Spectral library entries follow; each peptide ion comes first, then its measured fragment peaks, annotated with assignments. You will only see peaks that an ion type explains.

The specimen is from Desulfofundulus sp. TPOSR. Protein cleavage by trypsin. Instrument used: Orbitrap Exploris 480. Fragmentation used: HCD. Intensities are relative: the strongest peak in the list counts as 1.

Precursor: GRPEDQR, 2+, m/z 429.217
101.071, 0.02 <imm Q>
112.087, 0.04 <imm R-17>
158.093, 0.02 <y1-17>
175.119, 0.09 <y1>
197.104, 0.21 <b2-17>
209.092, 0.03 <internal-PE-18>
214.131, 0.15 <b2>
227.103, 0.04 <internal-PE>
269.126, 0.02 <b5-18^2>
285.168, 0.04 <y2-18>
286.151, 0.07 <y2-17>
303.179, 0.99 <y2>
322.655, 0.12 <y5^2>
342.130, 0.06 <internal-PED>
418.206, 0.03 <y3>
420.702, 0.03 <prec-17^2>
440.227, 0.07 <b4>
547.246, 0.02 <y4>
555.254, 1.00 <b5>
644.302, 0.32 <y5>
683.311, 0.05 <b6>
Confidence: 99%